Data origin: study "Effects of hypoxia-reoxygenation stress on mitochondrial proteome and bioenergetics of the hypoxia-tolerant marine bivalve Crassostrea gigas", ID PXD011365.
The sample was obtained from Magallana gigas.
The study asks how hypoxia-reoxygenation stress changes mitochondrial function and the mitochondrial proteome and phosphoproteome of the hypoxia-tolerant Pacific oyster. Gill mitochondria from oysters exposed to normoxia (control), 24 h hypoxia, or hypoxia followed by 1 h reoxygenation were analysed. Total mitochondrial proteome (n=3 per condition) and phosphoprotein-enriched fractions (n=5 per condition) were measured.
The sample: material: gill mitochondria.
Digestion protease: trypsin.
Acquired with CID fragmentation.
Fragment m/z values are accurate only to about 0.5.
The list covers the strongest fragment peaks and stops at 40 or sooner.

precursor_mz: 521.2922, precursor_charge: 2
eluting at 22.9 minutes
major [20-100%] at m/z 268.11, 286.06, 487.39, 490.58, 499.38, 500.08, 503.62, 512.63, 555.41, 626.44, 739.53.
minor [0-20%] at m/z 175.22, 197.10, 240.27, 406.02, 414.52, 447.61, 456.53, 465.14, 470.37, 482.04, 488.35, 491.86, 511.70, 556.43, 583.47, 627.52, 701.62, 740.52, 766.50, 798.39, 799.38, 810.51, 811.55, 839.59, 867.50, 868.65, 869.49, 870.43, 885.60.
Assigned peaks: y(1) 175.22, y(4) 487.39, y(7)(2+) 414.52, y(8)(2+) 465.14, b(3) 286.06, b(5) 555.41, b(7) 766.50, b(8) 867.50, y(4)-17 470.37, y(7)-17 810.51, b(2)-18 197.10, b(3)-18 268.11, prec-18(2+) 512.63, y(4) isotope 488.35, b(5) isotope 556.43, y(7)-17 isotope 811.55, b(8) isotope 868.65
Best candidate: (ac)-ATALRPNTR
Probability correct: 99%
Modifications: acetylation on the N-terminus
Calculated monoisotopic mass: 1040.5727 Da
Share of listed intensity explained: 50%
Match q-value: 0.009
Measured neutral mass: 1040.570 Da